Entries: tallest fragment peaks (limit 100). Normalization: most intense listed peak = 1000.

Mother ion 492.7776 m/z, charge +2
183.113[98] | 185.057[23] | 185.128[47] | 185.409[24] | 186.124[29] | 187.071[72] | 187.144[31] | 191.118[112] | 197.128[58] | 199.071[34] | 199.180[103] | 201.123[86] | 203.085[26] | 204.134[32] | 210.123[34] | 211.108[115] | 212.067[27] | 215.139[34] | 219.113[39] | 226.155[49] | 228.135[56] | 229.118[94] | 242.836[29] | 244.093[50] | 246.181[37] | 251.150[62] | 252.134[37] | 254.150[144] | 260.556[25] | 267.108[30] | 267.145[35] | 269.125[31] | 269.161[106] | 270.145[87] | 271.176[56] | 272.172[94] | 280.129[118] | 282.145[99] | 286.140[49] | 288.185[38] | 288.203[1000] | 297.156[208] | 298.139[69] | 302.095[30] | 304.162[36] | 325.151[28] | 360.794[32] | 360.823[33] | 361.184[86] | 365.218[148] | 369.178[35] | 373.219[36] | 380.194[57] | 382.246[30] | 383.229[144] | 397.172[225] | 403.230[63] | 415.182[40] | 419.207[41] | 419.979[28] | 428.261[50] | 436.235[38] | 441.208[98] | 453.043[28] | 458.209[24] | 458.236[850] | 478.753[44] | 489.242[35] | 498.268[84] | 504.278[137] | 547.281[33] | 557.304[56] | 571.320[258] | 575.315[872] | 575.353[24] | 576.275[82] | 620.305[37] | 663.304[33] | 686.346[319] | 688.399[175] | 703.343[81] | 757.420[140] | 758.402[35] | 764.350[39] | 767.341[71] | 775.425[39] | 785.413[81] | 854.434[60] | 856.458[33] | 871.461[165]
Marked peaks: 210.123 b2-H2O; 211.108 b2-NH3; 228.135 b2; 254.150 int S[-18.0106]IA; 269.161 a3; 271.176 y2-NH3; 280.129 b3-NH3; 288.203 y2; 297.156 b3; 403.230 y3; 436.235 y8++; 504.278 y4; 557.304 y5-H2O; 575.315 y5; 688.399 y6; 757.420 y7; 854.434 y8-NH3; 871.461 y8
Best match: LNS[-18.0106]IATDLR (confidence 0.90)
Formula: C42H73N13O14 | Error: +0.7 ppm | Cleavages seen: 7 of 8 | Protein match: Gamma-glutamyl phosphate reductase (proA, Q8KCE9) | Organism: Chlorobaculum tepidum | Stretches of unproven order: L8-R9

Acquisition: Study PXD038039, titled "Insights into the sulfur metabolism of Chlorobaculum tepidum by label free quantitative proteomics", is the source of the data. Sample source (organism): Chlorobaculum tepidum TLS. Sample conditions: material: whole cell lysate; time: 40 hours post incubation. Peptides were produced with trypsin as the protease. For these spectra the fragmentation method was HCD.